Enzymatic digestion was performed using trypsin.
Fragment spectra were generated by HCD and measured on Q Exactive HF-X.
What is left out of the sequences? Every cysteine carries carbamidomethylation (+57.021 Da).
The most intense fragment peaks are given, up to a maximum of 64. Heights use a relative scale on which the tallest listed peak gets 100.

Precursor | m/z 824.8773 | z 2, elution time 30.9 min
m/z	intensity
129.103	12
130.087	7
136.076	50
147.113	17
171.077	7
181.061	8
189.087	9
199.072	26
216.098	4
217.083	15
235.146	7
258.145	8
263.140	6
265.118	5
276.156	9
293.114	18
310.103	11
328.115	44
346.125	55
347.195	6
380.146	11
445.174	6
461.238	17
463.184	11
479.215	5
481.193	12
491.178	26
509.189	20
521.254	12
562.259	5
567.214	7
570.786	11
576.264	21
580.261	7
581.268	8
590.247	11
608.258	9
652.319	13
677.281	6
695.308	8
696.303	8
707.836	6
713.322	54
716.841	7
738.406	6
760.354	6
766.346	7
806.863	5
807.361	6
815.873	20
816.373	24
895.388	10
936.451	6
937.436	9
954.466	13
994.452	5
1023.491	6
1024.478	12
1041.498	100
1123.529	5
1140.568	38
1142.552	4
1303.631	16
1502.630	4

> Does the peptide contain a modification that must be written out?
No reportable modification.

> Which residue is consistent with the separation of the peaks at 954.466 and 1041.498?
Delta = 87.032; match: serine (S) (residue mass 87.032).

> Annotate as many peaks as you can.
129.103	y1-H2O
130.087	y1-NH3
136.076	Y immonium
147.113	y1
189.087	a2
199.072	b2-H2O
216.098	internal SQ
217.083	b2
235.146	internal YV-CO
258.145	y2-H2O
263.140	internal YV
265.118	internal EY-CO
276.156	y2
293.114	internal EY
328.115	b3-H2O
346.125	b3
347.195	y3
380.146	internal SEY
461.238	y4
479.215	internal SEYV
481.193	a4
491.178	b4-H2O
509.189	b4
521.254	y9++
570.786	y10++
576.264	y5
580.261	a5
590.247	b5-H2O
608.258	b5
652.319	y11++
677.281	b6-H2O
695.308	y6-H2O
696.303	y6-NH3
707.836	y12-H2O++
713.322	y6
716.841	y12++
760.354	y13++
815.873	parent-H2O++
816.373	parent-H2O++ isotope
936.451	y8-H2O
937.436	y8-NH3
954.466	y8
1023.491	y9-H2O
1024.478	y9-NH3
1041.498	y9
1140.568	y10
1303.631	y11
1502.630	b13

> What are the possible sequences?
ESEYVSQIHDNAEK
How sure: very strong, 99%

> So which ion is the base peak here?
Peak at m/z 1041.498, assigned y9: the last 9 residues (SQIHDNAEK), charge 1+.

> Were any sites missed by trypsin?
No site was missed.

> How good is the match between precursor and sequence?
Taking 824.8761 as the calculated m/z, the error equals +1.5 ppm.

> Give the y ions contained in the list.
y1, y2, y3, y4, y5, y6, y8, y9, y10, y11, y12 and y13.